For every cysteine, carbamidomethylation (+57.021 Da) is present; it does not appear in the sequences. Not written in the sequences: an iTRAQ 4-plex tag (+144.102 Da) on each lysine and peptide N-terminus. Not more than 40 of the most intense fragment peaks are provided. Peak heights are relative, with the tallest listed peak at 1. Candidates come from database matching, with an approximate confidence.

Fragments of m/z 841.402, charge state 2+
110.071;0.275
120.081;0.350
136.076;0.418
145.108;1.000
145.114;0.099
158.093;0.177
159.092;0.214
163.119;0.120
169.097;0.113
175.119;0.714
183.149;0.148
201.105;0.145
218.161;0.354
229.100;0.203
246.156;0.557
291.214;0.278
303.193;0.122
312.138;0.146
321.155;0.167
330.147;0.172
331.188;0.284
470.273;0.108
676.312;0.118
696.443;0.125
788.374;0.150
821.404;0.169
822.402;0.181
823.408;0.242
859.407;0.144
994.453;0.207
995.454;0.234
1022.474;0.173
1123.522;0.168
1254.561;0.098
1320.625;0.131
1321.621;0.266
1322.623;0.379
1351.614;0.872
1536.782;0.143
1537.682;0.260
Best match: WPMTYAGMYVYR
ID confidence: near certain
Modified residues: only the fixed ones | Chemical formula: C77[13C]3H112N17[15N]O18S2 | Calculated monoisotopic mass: 1680.7914 Da | Share of listed intensity explained: 50% | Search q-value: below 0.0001
Peak identities: 175.119 [y1 +R], 788.374 [y6], 859.407 [y7 +A], 1022.474 [y8 +Y], 1123.522 [y9 +T], 1254.561 [y10 +M], 1351.614 [y11 +P], 676.312 [y11^2+], 331.188 [b1 +W], 158.093 [y1-NH3], 321.155 [y2-NH3], 303.193 [a1], 312.138 [internal-PMT-H2O], 330.147 [internal-PMT], 136.076 [imm Y], 159.092 [imm W], 145.108 [whole tag]

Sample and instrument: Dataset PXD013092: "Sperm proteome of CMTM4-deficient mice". Material from Mus musculus was analysed. Experimental condition: material: sperm; itraq mix: Cmtm4 knockout and wild type. For digestion, trypsin was used. Acquired on Q Exactive.